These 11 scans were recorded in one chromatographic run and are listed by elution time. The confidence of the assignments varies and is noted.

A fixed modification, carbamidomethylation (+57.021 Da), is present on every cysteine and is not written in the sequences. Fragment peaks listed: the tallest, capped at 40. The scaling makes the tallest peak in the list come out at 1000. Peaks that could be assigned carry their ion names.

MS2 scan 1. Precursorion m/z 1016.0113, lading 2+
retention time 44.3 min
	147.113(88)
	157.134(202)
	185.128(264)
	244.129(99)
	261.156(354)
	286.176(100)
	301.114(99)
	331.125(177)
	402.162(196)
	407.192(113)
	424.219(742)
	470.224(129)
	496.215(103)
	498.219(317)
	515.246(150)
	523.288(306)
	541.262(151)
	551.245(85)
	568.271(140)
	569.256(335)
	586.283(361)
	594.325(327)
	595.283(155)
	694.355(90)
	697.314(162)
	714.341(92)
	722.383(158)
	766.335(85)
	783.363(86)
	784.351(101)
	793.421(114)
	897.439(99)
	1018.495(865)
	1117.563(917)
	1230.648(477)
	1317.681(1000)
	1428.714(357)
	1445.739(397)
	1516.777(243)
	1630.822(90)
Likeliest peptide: no peptide assigned

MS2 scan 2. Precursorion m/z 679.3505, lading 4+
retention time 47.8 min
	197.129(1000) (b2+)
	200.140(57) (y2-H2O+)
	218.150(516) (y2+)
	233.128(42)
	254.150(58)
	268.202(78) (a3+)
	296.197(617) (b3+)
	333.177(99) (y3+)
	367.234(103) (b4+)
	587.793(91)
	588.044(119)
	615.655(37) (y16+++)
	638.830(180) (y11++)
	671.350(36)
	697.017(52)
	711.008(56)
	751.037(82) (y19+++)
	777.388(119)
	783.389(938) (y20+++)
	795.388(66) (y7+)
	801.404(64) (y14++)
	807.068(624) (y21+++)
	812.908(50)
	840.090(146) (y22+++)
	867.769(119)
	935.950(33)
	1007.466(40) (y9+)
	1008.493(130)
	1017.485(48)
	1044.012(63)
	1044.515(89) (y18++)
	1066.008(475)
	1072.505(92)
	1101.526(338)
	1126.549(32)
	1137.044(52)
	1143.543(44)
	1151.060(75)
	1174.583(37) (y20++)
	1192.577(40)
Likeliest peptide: [Delta:H(2)C(2)]-LGVAPYNESRPVELRPDFSLDDAK [90%]

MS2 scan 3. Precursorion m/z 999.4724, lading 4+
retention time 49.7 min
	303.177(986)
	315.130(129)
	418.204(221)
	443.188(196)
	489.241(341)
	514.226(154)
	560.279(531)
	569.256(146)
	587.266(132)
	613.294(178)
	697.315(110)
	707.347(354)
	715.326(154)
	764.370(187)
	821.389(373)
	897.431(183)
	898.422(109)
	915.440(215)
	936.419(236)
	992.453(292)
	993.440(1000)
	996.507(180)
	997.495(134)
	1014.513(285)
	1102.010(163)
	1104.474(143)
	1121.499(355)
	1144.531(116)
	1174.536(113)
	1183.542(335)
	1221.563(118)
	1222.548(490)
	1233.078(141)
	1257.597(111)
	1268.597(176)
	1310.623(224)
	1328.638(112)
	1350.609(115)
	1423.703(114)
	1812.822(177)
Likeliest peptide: unassigned

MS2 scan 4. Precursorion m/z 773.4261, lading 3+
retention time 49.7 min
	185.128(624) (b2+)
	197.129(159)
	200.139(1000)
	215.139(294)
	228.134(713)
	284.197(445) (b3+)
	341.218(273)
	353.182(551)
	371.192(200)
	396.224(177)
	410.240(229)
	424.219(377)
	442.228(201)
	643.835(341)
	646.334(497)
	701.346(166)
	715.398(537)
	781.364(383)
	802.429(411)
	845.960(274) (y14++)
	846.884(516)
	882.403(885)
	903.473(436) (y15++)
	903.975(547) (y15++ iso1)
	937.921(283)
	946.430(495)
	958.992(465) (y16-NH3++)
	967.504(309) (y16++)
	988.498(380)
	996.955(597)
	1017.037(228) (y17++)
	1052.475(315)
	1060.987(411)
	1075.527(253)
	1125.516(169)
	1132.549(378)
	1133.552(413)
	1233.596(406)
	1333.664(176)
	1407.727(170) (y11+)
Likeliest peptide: IAVVQN[Deamidated]GIIENYQTLRDQLK picked at isotope +2 [70%]; other [30%]

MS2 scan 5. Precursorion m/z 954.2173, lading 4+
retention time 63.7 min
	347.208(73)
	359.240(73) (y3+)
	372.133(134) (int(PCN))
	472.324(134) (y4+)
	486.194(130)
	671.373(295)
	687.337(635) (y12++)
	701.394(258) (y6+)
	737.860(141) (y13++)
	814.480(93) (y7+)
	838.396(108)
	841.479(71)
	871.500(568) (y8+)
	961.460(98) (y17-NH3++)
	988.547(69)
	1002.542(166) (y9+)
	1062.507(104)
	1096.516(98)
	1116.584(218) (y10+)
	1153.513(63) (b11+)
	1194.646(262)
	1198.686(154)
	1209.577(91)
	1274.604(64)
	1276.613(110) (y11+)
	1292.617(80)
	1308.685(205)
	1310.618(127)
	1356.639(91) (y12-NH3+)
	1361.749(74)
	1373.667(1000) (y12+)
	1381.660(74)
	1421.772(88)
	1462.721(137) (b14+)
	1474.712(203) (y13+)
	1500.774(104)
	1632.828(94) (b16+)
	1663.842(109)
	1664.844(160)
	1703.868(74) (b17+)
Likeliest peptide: AVGFGDDDFTKPIVGIAN[Deamidated]GYSTITPCNMGINDLALR [90%]

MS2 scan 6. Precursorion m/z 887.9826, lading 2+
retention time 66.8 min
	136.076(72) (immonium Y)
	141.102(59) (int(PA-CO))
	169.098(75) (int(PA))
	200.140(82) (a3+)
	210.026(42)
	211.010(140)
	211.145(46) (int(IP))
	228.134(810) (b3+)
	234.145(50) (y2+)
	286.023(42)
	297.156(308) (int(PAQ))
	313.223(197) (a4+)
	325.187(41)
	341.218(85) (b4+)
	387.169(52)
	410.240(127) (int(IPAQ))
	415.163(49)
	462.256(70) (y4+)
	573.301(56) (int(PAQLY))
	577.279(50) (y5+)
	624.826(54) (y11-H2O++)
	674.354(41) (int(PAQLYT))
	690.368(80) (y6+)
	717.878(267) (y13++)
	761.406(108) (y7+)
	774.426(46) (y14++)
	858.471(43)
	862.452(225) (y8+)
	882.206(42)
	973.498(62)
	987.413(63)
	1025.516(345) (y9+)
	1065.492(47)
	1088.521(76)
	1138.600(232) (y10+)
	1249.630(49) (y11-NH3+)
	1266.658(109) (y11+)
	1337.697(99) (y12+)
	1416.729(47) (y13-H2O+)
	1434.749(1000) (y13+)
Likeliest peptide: GGLIPAQLYTALDDLSK [99%]

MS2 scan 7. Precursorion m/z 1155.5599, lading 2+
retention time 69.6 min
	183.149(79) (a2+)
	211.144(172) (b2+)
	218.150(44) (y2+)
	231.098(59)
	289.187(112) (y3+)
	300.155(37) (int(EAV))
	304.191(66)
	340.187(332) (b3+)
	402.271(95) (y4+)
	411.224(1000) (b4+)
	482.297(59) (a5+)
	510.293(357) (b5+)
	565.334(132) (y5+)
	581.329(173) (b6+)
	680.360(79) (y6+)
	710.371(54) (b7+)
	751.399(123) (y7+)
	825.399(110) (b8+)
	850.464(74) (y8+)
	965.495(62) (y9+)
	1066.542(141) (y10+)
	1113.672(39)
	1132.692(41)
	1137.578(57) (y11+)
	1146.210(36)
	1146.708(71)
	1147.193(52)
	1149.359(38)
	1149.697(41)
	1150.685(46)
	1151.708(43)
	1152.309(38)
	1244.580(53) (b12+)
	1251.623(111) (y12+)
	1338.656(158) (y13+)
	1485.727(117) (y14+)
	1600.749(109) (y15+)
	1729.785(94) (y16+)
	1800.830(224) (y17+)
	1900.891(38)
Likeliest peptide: [Delta:H(2)C(2)]-LAEAVAEDFSNATDVADYLAAK [90%]

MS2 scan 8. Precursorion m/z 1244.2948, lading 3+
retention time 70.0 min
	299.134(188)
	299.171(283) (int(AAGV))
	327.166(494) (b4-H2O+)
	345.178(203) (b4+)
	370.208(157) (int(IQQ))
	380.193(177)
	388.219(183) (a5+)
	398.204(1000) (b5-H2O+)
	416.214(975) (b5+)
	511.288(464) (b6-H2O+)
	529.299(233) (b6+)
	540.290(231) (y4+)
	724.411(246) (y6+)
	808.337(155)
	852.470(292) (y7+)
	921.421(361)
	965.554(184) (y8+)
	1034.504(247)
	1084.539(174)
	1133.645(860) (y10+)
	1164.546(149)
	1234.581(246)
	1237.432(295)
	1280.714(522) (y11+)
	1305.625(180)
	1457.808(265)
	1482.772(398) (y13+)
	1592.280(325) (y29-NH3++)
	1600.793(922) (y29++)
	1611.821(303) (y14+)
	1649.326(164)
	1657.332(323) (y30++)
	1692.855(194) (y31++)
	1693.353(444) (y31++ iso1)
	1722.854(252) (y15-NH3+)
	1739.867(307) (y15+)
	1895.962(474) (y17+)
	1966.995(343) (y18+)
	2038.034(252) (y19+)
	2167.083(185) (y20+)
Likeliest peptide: SGTVAIN[Deamidated]GTEYLELLEAAGVQESDFPAIQAIQQHK picked at isotope +2 [90%]

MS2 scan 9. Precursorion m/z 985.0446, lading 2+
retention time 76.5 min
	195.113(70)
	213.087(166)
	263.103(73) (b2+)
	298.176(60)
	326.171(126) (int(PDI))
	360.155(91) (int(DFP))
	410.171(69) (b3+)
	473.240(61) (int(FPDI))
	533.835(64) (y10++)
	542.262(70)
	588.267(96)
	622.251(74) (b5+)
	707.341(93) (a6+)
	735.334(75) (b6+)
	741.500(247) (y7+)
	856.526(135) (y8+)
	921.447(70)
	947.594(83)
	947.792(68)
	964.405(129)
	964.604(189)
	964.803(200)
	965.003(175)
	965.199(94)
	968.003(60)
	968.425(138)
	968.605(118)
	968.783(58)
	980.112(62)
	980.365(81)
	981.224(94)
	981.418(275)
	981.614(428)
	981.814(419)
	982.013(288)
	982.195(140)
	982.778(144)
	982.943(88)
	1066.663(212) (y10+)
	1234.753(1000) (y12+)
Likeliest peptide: FDFPDIPAPIN[Deamidated]GLVAILR [90%]

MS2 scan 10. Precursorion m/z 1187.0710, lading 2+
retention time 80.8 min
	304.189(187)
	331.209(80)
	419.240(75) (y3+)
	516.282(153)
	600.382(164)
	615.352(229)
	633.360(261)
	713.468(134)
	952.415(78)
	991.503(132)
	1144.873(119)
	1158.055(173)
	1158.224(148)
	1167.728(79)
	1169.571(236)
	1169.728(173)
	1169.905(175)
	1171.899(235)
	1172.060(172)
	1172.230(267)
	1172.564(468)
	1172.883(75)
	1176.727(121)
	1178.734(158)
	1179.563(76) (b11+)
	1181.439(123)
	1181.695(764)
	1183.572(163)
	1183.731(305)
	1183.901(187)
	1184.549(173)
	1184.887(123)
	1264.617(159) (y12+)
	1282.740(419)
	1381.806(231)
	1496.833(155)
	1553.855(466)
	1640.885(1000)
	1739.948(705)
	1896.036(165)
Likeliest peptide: DNFGFEALTIAATSTLADDPFR picked at isotope +1 [45%]; other [55%]

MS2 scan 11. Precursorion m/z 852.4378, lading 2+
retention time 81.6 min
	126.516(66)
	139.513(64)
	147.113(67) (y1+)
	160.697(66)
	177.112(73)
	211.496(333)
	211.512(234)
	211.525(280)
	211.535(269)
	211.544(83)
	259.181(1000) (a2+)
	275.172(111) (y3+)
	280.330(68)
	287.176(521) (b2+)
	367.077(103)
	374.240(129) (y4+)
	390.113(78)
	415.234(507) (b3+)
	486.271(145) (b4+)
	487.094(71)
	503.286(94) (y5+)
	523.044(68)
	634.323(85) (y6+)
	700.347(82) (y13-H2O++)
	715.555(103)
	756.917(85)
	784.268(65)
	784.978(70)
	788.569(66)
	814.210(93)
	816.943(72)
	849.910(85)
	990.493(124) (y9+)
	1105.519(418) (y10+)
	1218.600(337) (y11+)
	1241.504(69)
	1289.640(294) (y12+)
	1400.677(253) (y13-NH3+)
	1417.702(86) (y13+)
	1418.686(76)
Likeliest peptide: [Delta:H(2)C(2)]-FLQALDDQLMEVGAK [85%]; other [15%]

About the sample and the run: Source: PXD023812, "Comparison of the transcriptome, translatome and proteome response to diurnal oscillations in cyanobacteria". The sample is from Synechocystis sp. PCC 6803 substr. GT-I. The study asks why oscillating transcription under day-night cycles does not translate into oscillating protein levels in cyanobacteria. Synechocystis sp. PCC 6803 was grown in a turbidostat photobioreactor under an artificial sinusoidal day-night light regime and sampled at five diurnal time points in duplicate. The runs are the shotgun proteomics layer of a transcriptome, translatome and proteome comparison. Recorded for this sample: strain: PCC 6803 substrain GT-I; material: cells; medium: BG-11; setting: turbidostat photobioreactor, artificial day-night light regime, 7% CO2. The sample was digested using trypsin. Fragmentation was carried out by HCD, with Q Exactive HF as the instrument.